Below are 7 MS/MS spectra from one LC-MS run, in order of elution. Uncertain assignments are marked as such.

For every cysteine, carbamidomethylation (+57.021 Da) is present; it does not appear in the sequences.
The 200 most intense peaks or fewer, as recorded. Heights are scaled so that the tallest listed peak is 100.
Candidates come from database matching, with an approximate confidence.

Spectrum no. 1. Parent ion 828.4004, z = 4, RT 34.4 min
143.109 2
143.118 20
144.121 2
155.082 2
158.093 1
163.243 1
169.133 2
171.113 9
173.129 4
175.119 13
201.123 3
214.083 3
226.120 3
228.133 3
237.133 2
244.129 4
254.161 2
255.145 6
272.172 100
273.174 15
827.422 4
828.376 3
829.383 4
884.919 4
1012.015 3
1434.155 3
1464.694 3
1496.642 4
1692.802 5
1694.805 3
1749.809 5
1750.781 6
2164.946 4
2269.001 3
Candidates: {"AVGSSIDDKTGEQGPVAERPVQDTASYYDPR with an M+2 precursor": 0.60}
Peak annotations: 143.118: a2, 144.121: a2 iso1, 155.082: int(GP), 158.093: y1-NH3, 171.113: b2, 173.129: int(SI-CO), 175.119: y1, 201.123: int(SI), 228.133: b3, 244.129: int(DK), 254.161: y2-H2O, 255.145: y2-NH3, 272.172: y2, 273.174: y2 iso1, 1749.809: y15-H2O, 1750.781: y15-NH3

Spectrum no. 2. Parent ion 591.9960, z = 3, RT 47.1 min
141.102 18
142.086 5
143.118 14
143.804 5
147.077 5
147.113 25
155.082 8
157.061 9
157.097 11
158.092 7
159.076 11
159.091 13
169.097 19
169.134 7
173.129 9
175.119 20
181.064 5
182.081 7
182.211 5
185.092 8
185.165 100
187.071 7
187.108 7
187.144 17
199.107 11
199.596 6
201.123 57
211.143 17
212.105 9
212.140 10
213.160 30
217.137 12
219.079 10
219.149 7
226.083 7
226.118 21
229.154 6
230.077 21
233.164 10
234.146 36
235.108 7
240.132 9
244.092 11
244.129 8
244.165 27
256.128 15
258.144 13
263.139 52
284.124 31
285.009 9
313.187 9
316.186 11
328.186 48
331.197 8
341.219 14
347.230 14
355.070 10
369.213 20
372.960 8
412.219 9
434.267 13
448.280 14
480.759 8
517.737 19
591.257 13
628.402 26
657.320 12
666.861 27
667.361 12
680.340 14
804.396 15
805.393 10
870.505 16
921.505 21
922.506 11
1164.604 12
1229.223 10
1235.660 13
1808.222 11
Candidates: {"LVDIPADKMQTLTISK with an M+1 precursor": 0.90}
PTMs: none | Elemental formula: C78H137N19O25S | Bond coverage: 9 of 15
Peak annotations: 147.113: y1, 185.165: a2, 213.160: b2, 234.146: y2, 284.124: int(PAD), 316.186: int(TLT), 328.186: b3, 347.230: y3, 412.219: int(PADK), 448.280: y4, 666.861: y12(2+), 667.361: y12(2+) iso1, 921.505: y8, 922.506: y8 iso1, 1235.660: y11

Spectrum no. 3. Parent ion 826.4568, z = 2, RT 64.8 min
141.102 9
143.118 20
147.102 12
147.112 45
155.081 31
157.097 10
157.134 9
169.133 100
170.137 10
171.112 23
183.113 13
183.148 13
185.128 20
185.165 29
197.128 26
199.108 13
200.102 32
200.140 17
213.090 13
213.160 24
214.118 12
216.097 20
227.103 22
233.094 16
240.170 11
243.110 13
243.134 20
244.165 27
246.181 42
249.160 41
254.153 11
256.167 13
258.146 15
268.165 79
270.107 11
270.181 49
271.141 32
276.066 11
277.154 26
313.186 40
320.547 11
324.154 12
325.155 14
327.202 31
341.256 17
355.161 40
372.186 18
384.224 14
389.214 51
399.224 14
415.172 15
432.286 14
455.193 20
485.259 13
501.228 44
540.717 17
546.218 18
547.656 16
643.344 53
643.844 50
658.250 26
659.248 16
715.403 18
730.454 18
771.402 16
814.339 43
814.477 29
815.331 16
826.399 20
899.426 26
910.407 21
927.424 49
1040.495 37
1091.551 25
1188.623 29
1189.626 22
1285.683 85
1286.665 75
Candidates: {"GLPVPPEMTGSNLLVK": 0.90}
PTMs: none | Elemental formula: C74H126N18O22S | Mass error: -1.5 ppm | Bond coverage: 6 of 15
Peak annotations: 143.118: a2, 147.112: y1, 171.112: b2, 240.170: a3, 246.181: y2, 268.165: b3, 324.154: int(PPE), 341.256: y3-H2O, 372.186: int(GSNL), 455.193: int(PPEM), 643.344: y12(2+), 643.844: y12(2+) iso1, 1188.623: y11, 1189.626: y11 iso1, 1285.683: y12

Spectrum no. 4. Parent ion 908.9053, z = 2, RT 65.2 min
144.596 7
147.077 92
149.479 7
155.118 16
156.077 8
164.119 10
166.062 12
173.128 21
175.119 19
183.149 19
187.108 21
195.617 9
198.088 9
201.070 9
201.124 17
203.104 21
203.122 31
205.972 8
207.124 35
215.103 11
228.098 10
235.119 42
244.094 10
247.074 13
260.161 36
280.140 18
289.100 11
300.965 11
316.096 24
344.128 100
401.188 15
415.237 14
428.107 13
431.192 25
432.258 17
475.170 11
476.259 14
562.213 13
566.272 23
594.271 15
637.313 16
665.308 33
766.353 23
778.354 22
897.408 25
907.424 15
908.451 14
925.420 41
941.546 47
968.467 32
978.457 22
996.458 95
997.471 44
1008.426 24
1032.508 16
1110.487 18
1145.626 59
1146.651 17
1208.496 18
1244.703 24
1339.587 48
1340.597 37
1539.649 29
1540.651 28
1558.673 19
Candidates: {"VMTPHPDFAPMDMSIQ": 0.90}
PTMs: none | Elemental formula: C79H121N19O24S3 | Mass error: -1.8 ppm | Bond coverage: 7 of 15
Peak annotations: 147.077: y1, 203.122: a2, 260.161: y2, 344.128: int(PMD), 431.192: int(PDFA), 475.170: int(PMDM), 566.272: b5, 665.308: int(PHPDFA), 778.354: b7, 925.420: b8, 968.467: a9, 978.457: b9-H2O, 996.458: b9, 1339.587: b12, 1340.597: b12 iso1, 1539.649: b14-H2O, 1540.651: b14-H2O iso1

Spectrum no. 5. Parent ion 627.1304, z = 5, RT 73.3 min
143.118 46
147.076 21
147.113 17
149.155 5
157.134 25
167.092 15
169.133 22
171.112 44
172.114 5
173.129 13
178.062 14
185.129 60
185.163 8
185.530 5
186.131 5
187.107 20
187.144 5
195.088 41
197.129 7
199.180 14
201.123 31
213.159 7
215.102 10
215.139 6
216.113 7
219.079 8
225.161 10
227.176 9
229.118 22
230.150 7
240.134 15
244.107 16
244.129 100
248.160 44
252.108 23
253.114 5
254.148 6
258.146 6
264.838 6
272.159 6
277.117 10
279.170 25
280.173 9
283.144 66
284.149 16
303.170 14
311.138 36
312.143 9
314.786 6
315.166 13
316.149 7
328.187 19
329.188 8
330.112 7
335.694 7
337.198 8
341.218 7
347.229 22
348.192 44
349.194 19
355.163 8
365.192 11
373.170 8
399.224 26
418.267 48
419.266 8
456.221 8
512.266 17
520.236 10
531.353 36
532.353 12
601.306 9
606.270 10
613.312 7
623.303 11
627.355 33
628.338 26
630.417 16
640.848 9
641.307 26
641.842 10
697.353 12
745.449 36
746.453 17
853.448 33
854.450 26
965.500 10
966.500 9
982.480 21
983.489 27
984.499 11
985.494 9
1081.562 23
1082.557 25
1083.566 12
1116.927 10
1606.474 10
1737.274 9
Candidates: {"GHGLFEKPVSIDTIFEKDEMIDVIAVTK": 0.90}
PTMs: none | Elemental formula: C142H227N33O44S | Mass error: -3.3 ppm | Bond coverage: 13 of 27
Peak annotations: 147.113: y1, 167.092: a2, 195.088: b2, 201.123: y4-NH3(2+), 230.150: y2-H2O, 248.160: y2, 252.108: b3, 253.114: b3 iso1, 254.148: int(AVT-H2O), 272.159: int(AVT), 316.149: int(SID), 328.187: int(IDV), 329.188: int(IDV) iso1, 337.198: a4, 347.229: y3, 355.163: int(EKD-H2O), 365.192: b4, 373.170: int(EKD), 399.224: int(DVIA), 418.267: y4, 419.266: y4 iso1, 512.266: b5, 531.353: y5, 532.353: y5 iso1, 613.312: a6, 623.303: b6-H2O, 630.417: y6, 640.848: b12(2+), 641.307: b6, 745.449: y7, 746.453: y7 iso1

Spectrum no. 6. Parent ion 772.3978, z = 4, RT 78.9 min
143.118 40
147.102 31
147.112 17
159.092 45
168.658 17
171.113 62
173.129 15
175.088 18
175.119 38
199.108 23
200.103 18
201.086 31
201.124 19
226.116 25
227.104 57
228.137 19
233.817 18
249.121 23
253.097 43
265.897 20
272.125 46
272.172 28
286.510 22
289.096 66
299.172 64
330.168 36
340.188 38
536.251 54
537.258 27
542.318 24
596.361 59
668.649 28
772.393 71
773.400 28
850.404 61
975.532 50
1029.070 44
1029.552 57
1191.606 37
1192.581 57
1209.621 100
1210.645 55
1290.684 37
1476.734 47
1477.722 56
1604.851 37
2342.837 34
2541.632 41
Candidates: {"GLQVAEAACGAPELLKGEVLEVAKDMETR with an M+2 precursor": 0.90}
PTMs: only the fixed ones | Elemental formula: C131H222N36O45S2 | Bond coverage: 10 of 28
Peak annotations: 143.118: a2, 171.113: b2, 175.119: y1, 272.125: int(AEA), 289.096: int(ACG), 299.172: b3, 340.188: int(PEL), 536.251: y4, 537.258: y4 iso1, 850.404: y7, 1029.070: y18(2+), 1191.606: y10, 1290.684: y11, 1476.734: y13, 1604.851: y14

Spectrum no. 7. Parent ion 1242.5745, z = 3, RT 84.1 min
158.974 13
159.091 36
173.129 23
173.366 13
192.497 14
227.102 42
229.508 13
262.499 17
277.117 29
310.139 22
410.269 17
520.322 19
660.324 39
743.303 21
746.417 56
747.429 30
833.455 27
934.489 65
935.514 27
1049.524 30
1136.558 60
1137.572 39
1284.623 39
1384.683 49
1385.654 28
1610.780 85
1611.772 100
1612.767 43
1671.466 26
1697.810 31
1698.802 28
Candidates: {"SLTKDDPSQSGTEWAFEFSPETFSDTSPEFVVR with an M+2 precursor": 0.90}
PTMs: none | Elemental formula: C166H239N39O59 | Bond coverage: 10 of 32
Peak annotations: 159.091: imm. W, 173.129: a2, 227.102: int(PE), 277.117: int(FE), 520.322: y4, 660.324: b6, 746.417: y6, 833.455: y7, 934.489: y8, 1049.524: y9, 1136.558: y10, 1137.572: y10 iso1, 1384.683: y12, 1610.780: y14, 1611.772: y14 iso1, 1612.767: y14 iso2, 1697.810: y15, 1698.802: y15 iso1

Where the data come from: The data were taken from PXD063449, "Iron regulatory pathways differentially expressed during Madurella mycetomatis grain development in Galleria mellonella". This sample is of Madurella mycetomatis origin. Mycelia grown 7 days in iron-deplete medium, ground in liquid nitrogen, SDS lysis, FASP tryptic digest; 250 ng peptides on Dionex RSLCnano with Q Exactive, 2 h 13 min gradient, Top15 DDA; Proteome Discoverer search. Experimental condition: strain: MM55; material: mycelia; treatment: iron limitation; time: 7 days; medium: iron-deplete yeast nitrogen base with glucose and glutamine, pH 6.5; extract: SDS lysate, FASP tryptic digest. Proteolysis: trypsin. Spectra were acquired by HCD fragmentation; the instrument was Q Exactive.